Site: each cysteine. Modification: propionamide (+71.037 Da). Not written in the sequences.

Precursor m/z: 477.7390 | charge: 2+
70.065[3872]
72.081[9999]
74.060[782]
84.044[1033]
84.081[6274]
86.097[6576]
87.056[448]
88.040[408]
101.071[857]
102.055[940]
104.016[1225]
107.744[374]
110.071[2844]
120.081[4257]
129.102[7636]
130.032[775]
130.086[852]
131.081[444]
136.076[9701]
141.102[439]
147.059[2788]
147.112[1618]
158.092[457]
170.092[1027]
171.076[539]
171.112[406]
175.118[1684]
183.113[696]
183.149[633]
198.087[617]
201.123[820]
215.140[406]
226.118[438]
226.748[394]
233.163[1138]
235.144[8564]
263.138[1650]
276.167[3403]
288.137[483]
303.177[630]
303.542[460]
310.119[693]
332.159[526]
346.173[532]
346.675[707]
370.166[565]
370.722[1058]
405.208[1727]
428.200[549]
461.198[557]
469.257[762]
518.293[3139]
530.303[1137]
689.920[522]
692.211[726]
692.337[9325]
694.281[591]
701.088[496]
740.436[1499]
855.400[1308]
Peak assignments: [(72.081, "imm. V"), (74.060, "imm. T"), (84.044, "imm. E-H2O"), (86.097, "imm. L/I"), (102.055, "imm. E"), (136.076, "imm. Y"), (158.092, "y1-NH3"), (175.118, "y1"), (235.144, "a2"), (263.138, "b2"), (276.167, "y2"), (288.137, "internal-CL"), (346.675, "y5²⁺"), (405.208, "y3"), (428.200, "y6²⁺"), (518.293, "y4"), (692.337, "y5"), (855.400, "y6")]
Leading candidate: VYCLETR (prob. 99%)
Modified residues: only the fixed ones
Monoisotopic mass: 953.4641 Da
Share of listed intensity explained: 54%
Backbone bonds with an ion: 6 of 6
Protein: Mitofusin 2 (MFN2, A0AAF6DM48)
Residues: 405-411
Organism: Bos taurus
Observed mass: 953.463 Da
Order taken from the database: none

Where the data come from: The analysed material came from Bos taurus. Experimental condition: strain: German Holstein; material: kidney cortex and medulla; medium: total mixed ration, 15% crude protein. Proteins were subjected to digestion with trypsin. Mass spectrometer used: Q Exactive HF.